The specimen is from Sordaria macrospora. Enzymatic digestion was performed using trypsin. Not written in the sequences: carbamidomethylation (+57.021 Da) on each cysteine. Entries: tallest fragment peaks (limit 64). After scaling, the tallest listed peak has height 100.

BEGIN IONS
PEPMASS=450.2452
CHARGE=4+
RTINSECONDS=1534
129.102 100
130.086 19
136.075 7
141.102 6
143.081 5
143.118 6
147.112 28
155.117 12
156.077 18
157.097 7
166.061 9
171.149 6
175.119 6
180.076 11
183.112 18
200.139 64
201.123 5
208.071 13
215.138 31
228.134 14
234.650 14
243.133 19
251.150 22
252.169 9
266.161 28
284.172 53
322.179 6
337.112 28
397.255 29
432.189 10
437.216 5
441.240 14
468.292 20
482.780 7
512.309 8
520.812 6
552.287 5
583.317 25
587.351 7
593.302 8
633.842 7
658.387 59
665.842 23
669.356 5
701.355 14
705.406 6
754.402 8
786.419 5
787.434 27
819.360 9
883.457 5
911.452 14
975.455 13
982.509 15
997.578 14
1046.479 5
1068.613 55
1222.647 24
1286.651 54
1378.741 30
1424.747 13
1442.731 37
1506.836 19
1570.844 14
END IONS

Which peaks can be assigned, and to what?
147.11 y1 +K
284.17 y2 +H
397.26 y3 +I
468.29 y4 +A
234.65 y4^2+
583.32 y5 +D
593.30 y10^2+
1286.65 y11 +T
1442.73 y13 +GV
1570.84 y14 +K
228.13 b2 +NL
997.58 b9
1068.61 b10 +A
665.84 b12^2+ +M[Oxidation]D
701.36 b13^2+ +A
129.10 y1-18
130.09 y1-17
266.16 y2-18
1222.65 y11-64
1378.74 y13-64
1506.84 y14-64
200.14 a2
157.10 GV internal
183.11 VT-18 internal
201.12 VT internal
215.14 TI internal
251.15 IH internal
437.22 DAIH internal

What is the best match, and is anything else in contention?
NLKGVTIRDAM[Oxidation]DAIHK
Probability: 99%

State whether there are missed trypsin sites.
2: after K3 and R8.

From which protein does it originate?
Uncharacterized protein (SMACR_00711, A0A8S8ZSX0), residues 105 to 120.